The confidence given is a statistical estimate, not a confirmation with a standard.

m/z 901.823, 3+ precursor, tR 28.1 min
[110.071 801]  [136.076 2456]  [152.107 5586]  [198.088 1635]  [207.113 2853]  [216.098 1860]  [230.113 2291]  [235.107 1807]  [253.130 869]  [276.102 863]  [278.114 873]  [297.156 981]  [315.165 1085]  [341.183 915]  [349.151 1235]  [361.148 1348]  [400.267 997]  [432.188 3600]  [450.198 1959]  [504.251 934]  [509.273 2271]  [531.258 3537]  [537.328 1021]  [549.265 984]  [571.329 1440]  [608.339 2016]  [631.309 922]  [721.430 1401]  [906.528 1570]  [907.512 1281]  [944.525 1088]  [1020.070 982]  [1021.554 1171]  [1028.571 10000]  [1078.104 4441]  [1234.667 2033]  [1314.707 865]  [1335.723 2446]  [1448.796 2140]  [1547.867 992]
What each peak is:
400.267: y3
537.328: y4
906.528: y8
1021.554: y9
1234.667: y12
1335.723: y13
1448.796: y14
1547.867: y15
944.525: y18^2
1028.571: y20^2
1078.104: y21^2
235.107: b2
349.151: b3
450.198: b4
549.265: b5
432.188: b4-H2O
531.258: b5-H2O
631.309: b6-NH3
207.113: a2
198.088: internal-NT-H2O
216.098: internal-NT
278.114: internal-YN
297.156: internal-NTV-H2O
315.165: internal-NTV
341.183: internal-SGK(cr)
509.273: internal-PASGK(cr)
608.339: internal-PASGK(cr)V
110.071: immonium H
136.076: immonium Y
Peptide: AYNTVVPASGK(cr)VLTGGVDANALHRPK
Confidence in the match: 0.99
Modifications: crotonylation on K11
Calculated mass: 2702.4504 Da
Intensity explained: 77%
Cleavages seen: 14 of 25
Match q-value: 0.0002
Observed mass: 2702.447 Da
Residues the ladder does not order: A1-Y2, P7-A8, S9-K11, G15-V17, A19-L22, R24-K26

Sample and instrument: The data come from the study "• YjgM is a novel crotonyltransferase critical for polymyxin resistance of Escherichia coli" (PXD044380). The sample derives from Escherichia coli. Enzyme: trypsin. Run on Q Exactive, fragmented with HCD.